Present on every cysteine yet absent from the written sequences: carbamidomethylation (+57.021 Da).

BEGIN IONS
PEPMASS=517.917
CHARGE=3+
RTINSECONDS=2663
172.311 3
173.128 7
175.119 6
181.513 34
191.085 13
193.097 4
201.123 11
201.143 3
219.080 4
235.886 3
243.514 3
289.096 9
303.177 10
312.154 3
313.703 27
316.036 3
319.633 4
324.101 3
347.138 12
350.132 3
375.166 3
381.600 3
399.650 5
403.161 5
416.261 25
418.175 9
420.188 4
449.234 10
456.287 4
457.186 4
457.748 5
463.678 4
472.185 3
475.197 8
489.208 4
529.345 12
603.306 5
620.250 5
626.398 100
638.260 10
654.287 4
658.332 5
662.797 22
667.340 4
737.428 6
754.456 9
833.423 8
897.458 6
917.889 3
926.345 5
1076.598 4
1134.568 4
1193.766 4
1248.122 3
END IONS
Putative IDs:
* SMQAGYCQPLLQR (99%)
Molecular formula: C65H106N20O20S2
Bond coverage: 11 of 12
Organism: Chlamydomonas reinhardtii
Residues the ladder does not order: S1-M2
Matched peaks: 626.398 y5+, 313.703 y5++, 416.261 y3+, 191.085 a2+, 529.345 y4+, 347.138 b3+, 449.234 y7-NH3++, 638.260 b6+, 303.177 y2+, 418.175 b4+, 289.096 int CQ, 754.456 y6+, 475.197 b5+, 175.119 y1+, 897.458 y7-NH3+, 737.428 y6-NH3+, 620.250 b6-H2O+, 603.306 y10++, 926.345 b8+, 457.748 y7++, 219.080 b2+, 1134.568 y9+, 667.340 y11++, 457.186 b5-H2O+, 420.188 int QAGY, 324.101 int YC

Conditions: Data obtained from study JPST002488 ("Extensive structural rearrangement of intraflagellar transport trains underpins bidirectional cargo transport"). The sample originates from Chlamydomonas reinhardtii. Recorded for this sample: strain: CC-4422 (dhc1b-3, mt+); genotype: dhc1b-3 temperature-sensitive dynein-2 heavy chain mutant; material: cilia; treatment: 34 °C for 10 hours, in situ DSSO cross-linking; medium: Tris-acetate-phosphate (TAP); extract: DSSO cross-linked peptides, size exclusion chromatography fraction; fraction: SEC B12. The protease used was trypsin. Which instrument? Orbitrap Eclipse.